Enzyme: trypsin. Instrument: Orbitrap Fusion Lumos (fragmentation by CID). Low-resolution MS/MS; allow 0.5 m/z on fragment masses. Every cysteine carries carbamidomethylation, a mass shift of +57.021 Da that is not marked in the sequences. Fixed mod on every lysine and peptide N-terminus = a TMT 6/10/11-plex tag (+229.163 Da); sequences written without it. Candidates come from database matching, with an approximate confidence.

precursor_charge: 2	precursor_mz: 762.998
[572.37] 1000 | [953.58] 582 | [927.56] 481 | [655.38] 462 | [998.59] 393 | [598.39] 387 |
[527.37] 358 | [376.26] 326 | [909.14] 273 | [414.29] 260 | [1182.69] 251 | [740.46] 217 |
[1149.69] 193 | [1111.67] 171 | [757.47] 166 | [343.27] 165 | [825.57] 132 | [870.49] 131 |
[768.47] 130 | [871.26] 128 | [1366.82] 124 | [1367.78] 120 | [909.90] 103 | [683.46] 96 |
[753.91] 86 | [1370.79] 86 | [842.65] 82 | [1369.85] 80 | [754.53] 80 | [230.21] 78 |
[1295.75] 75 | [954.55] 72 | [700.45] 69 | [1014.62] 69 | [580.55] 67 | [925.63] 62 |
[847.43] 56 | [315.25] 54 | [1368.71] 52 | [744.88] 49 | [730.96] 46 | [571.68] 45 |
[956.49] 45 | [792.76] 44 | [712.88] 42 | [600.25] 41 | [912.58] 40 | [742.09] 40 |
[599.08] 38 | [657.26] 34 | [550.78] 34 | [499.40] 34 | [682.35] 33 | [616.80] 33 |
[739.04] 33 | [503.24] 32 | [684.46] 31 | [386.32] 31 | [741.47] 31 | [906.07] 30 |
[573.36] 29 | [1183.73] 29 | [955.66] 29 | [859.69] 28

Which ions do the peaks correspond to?
y1 +K: 376.26
y3 +PV: 572.37
y4 +Q: 700.45
y5 +G: 757.47
y6 +I: 870.49
y7 +G: 927.56
y8 +A: 998.59
y9 +L: 1111.67
y10 +A: 1182.69
b1 +L: 343.27
b2 +A: 414.29
b3 +L: 527.37
b4 +A: 598.39
b5 +G: 655.38
b6 +I: 768.47
b7 +G: 825.57
b8 +Q: 953.58
b10 +PV: 1149.69
y4-18: 682.35
y4-17: 683.46
a1: 315.25
a2: 386.32
a3: 499.40
a8: 925.63
y5-17 or a6: 740.46
parent-18^2+: 753.91
y3 13C: 573.36
y4-17 13C: 684.46
b8 13C: 954.55
y10 13C: 1183.73

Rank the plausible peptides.
LALAGIGQPVK
Match confidence: confident

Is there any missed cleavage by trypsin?
No missed cleavages.

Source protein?
Targeting protein for Xklp2 (TPX2, Q9ULW0), residues 238 to 248.